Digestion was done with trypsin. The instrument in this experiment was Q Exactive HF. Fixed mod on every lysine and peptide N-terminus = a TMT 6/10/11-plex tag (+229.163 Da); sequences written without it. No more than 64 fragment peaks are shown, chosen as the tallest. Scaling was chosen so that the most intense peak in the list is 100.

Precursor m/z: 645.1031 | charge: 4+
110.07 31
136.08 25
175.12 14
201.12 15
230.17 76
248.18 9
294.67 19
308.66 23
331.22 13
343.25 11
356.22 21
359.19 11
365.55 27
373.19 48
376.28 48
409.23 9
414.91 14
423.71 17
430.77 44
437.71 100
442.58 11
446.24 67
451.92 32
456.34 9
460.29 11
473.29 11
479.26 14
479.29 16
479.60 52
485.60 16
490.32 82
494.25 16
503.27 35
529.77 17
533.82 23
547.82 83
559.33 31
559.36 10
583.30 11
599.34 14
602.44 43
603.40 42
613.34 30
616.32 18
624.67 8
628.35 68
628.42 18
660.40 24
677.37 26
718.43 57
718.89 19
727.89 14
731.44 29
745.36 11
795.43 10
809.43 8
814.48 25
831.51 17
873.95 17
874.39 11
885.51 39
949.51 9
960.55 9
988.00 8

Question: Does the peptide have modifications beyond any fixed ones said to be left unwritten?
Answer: Negative.

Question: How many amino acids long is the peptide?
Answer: Number of residues: 16.

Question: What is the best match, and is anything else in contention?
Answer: TGDKPHMQTYEIDLNK, probability 99%

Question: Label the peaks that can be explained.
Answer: y1 at 376.28, y2 at 490.32, y3 at 603.40, y4 at 718.43, y5 at 831.51, y6 at 960.55, b1 at 331.22, b3 at 503.27, b4(2+) at 430.77, b5(2+) at 479.29, b6(2+) at 547.82, b6(3+) at 365.55, b7(2+) at 613.34, b7(3+) at 409.23, b8(2+) at 677.37, b8(3+) at 451.92, b9(2+) at 727.89, b9(3+) at 485.60, b10(2+) at 809.43, b11(2+) at 873.95, b13(2+) at 988.00, y2-NH3 at 473.29, b9-H2O(2+) at 718.89, imm(H) at 110.07, imm(Y) at 136.08, intact tag at 230.17

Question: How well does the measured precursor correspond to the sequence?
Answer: Expected m/z 645.1042; deviation -1.7 ppm.